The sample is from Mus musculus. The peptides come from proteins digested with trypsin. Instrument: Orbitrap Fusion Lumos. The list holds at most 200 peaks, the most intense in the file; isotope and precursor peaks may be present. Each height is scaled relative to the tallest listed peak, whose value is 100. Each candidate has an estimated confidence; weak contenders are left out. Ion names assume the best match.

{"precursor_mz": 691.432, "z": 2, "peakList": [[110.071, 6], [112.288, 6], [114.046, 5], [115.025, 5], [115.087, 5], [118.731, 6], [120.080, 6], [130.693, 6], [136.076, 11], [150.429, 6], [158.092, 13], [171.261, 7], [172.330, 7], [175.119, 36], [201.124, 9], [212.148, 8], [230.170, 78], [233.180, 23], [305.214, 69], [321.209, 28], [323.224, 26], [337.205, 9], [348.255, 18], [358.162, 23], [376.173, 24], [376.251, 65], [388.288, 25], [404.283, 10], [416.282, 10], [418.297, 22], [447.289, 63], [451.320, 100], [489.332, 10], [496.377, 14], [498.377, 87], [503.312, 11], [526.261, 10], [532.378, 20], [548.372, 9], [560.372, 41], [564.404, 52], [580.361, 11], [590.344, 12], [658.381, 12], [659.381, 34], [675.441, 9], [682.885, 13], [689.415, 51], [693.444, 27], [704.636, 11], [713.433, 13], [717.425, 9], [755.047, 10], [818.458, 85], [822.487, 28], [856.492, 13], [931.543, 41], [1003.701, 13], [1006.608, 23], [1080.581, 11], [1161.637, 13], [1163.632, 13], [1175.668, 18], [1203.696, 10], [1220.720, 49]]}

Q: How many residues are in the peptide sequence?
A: A total of 7 residues.

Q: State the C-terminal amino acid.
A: Lysine, written K.

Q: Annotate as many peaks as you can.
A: 451.320 is y1, 818.458 is b5, 305.214 is intact tag, 376.251 is b1, 447.289 is b2, 564.404 is y2, 689.415 is b4, 931.543 is b6, 560.372 is b3, 822.487 is y4, 693.444 is y3, 1006.608 is y6, 532.378 is a3, 348.255 is a1, 675.441 is y3-H2O

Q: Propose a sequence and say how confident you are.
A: (tmtpro)-AAIEELK(tmtpro) [0.90]; else (tmtpro)-AAIEEIK(tmtpro) [0.10]

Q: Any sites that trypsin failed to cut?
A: None were missed.

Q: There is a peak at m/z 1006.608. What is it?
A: At m/z 1006.608: y6, corresponding to the last 6 residues (AIEELK), charge 1+.